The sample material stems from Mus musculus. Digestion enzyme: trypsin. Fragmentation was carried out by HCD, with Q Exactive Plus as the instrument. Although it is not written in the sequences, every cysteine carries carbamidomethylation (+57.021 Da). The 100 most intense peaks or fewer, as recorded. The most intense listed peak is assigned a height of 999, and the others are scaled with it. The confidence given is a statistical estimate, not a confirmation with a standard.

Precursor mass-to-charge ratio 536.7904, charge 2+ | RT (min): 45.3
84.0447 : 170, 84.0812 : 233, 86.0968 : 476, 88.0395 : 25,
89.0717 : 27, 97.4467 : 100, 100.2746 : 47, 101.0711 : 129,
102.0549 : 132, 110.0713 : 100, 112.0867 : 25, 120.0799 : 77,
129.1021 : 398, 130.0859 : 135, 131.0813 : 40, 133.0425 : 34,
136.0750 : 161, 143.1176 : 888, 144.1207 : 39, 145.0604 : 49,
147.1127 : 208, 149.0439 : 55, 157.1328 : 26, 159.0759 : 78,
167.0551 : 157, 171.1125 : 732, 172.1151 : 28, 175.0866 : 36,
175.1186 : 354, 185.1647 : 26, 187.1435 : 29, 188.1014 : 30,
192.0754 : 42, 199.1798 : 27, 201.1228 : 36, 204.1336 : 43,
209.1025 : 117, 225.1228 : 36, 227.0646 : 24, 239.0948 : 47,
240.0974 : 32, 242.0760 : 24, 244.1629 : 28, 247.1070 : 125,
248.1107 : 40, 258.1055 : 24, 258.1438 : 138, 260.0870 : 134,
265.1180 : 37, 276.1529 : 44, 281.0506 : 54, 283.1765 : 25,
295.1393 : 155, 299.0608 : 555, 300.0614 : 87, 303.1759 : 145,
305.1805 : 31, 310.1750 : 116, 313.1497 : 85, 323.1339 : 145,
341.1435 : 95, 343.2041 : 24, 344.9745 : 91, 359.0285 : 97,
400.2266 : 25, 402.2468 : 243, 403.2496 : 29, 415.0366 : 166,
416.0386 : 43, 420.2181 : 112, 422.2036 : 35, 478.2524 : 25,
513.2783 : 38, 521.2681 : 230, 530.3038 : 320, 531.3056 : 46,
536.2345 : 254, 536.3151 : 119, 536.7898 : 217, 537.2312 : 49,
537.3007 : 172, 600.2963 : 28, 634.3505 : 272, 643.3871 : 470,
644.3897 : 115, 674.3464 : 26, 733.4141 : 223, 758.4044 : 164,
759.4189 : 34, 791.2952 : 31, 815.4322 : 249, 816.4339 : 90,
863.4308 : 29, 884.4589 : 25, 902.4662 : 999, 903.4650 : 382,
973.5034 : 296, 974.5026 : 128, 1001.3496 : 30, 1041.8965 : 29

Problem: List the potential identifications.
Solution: VASGDLQVQR
P(correct): 99%
Other possibilities: none in contention

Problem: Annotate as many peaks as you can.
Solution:
imm. Q-NH3	84.0447
imm. L/I	86.0968
imm. D	88.0395
imm. Q	101.0711
imm. R-NH3	112.0867
int(AS-CO)	131.0813
a2	143.1176
a2 13C	144.1207
int(SG)	145.0604
int(AS)	159.0759
b2	171.1125
b2 13C	172.1151
y1	175.1186
int(SGD-H2O)	242.0760
b3	258.1438
int(SGD)	260.0870
y2	303.1759
y3	402.2468
y3 13C	403.2496
y9-H2O++	478.2524
y4-NH3	513.2783
y4	530.3038
y4 13C	531.3056
precursor++	536.7898
y5	643.3871
y5 13C	644.3897
y7	815.4322
y7 13C	816.4339
y8-H2O	884.4589
y8	902.4662
y8 13C	903.4650
y9	973.5034
y9 13C	974.5026

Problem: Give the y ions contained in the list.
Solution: y1, y2, y3, y4, y5, y7, y8 and y9.

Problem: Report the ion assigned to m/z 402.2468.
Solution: The peak at m/z 402.2468 comes from y3, that is, the last 3 residues (VQR), charge 1+.

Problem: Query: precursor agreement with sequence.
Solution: m/z calculated: 536.7909. Resulting error: -1.0 ppm.